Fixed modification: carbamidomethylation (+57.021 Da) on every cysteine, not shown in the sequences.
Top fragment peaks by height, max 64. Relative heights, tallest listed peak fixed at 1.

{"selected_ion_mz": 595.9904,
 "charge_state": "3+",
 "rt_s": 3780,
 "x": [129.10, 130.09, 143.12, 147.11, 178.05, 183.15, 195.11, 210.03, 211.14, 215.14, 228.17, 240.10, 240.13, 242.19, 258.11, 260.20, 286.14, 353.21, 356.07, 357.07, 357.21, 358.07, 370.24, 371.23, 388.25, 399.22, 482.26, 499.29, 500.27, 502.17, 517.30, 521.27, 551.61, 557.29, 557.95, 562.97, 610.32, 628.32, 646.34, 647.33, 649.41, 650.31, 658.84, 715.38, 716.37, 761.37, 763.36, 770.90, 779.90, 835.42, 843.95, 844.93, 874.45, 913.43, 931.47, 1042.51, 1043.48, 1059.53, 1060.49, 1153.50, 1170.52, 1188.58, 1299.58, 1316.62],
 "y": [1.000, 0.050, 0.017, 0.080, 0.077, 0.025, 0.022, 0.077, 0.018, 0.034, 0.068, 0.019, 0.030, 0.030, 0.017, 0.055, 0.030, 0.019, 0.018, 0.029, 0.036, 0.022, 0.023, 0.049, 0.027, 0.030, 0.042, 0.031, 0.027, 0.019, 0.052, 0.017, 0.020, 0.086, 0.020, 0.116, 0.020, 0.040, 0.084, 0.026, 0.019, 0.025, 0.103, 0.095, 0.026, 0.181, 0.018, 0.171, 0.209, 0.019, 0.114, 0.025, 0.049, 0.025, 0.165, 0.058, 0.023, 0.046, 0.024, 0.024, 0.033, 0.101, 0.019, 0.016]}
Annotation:
m/z 147.11: y1+ +K
m/z 260.20: y2+ +L
m/z 388.25: y3+ +Q
m/z 517.30: y4+ +E
m/z 646.34: y5+ +E
m/z 761.37: y6+ +D
m/z 874.45: y7+ +L
m/z 931.47: y8+ +G
m/z 1059.53: y9+ +Q
m/z 1188.58: y10+ +E
m/z 658.84: y11++ +K
m/z 715.38: y12++ +L
m/z 779.90: y13++ +E
m/z 843.95: y14++ +K
m/z 562.97: y14+++
m/z 228.17: b2+ +VK
m/z 357.21: b3+ +E
m/z 129.10: y1-H2O+
m/z 130.09: y1-NH3+
m/z 242.19: y2-H2O+
m/z 371.23: y3-NH3+
m/z 628.32: y5-H2O+
m/z 1042.51: y9-NH3+
m/z 521.27: y9-H2O++
m/z 770.90: y13-H2O++
m/z 211.14: b2-NH3+
m/z 240.10: int. EQ-H2O
m/z 258.11: int. EQ
m/z 286.14: int. GLD
Assignment: VKELKEQGLDEEQLK
Confidence in the match: 99%
PTMs: none
Elemental formula: C77H132N20O28
Error: -1.5 ppm
Explained intensity: 75%
Cleavages seen: 14 of 14
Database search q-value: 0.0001
Measured neutral mass: 1784.949 Da
Order taken from the database: none

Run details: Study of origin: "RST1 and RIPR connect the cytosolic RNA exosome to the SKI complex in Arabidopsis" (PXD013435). Biological source: Arabidopsis thaliana. Co-immunoprecipitation proteomics in Arabidopsis flower buds to identify partners of the cytosolic RNA exosome. GFP-tagged RST1, RIPR, RRP41, RRP45B/CER7 and RRP45A were used as baits, compared with control IPs (wild type or free GFP with anti-GFP antibodies, and anti-HA IPs). Conditions of this sample: strain: Col-0; material: flower buds. Digestion of the proteins employed trypsin. Note that the instrument was Q Exactive.